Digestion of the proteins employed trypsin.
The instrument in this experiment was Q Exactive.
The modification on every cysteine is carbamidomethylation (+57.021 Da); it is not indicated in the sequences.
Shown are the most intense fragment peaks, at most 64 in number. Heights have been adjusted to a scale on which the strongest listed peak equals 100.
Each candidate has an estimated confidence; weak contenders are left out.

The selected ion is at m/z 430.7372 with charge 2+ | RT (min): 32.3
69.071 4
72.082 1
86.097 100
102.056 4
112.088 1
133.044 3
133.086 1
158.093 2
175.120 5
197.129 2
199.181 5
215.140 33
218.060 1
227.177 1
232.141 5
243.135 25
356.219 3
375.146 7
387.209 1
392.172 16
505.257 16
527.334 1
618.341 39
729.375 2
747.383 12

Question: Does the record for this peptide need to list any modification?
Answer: No, there is none to report.

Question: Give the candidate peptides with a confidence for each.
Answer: IELICGR [99%]

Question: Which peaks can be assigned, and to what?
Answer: 175.120 [y1]; 232.141 [y2]; 392.172 [y3]; 505.257 [y4]; 618.341 [y5]; 747.383 [y6]; 243.135 [b2]; 356.219 [b3]; 158.093 [y1-NH3]; 375.146 [y3-NH3]; 729.375 [y6-H2O]; 215.140 [a2]; 199.181 [LI-CO internal]; 218.060 [CG internal]; 227.177 [LI internal]; 387.209 [LIC internal]; 86.097 [imm(L/I)]; 102.056 [imm(E)]; 112.088 [imm(R-NH3)]; 133.044 [imm(C(cam))]